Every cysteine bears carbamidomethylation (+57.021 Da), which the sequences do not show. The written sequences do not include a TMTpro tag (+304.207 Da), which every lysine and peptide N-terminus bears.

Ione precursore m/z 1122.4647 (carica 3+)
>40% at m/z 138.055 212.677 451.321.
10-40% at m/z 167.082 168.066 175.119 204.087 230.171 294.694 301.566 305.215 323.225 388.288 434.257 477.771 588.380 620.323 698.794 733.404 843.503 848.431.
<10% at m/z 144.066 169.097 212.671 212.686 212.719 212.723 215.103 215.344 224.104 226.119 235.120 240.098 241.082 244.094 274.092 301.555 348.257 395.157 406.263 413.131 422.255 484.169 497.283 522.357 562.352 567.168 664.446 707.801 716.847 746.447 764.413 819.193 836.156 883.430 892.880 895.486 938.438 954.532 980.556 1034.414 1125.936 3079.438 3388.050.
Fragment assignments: 451.321 -> y1+, 588.380 -> y2+, 294.694 -> y2++, 746.447 -> y4+, 843.503 -> y5+, 422.255 -> y5++, 434.257 -> b1+, 620.323 -> b3+, 733.404 -> b4+, 848.431 -> b5+, 954.532 -> y6-NH3+, 477.771 -> y6-NH3++, 406.263 -> a1+, 305.215 -> intact tag
Candidate: EADIDS[Phospho]S[Phospho]DES[Phospho]DVEEDVDQPSAHK, 0.80
Measured neutral mass: 3364.372 Da

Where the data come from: In terms of species, the sample is from Mus musculus. Sample details: material: brain. The digest was prepared with trypsin. Instrument: Q Exactive HF; fragmentation: HCD.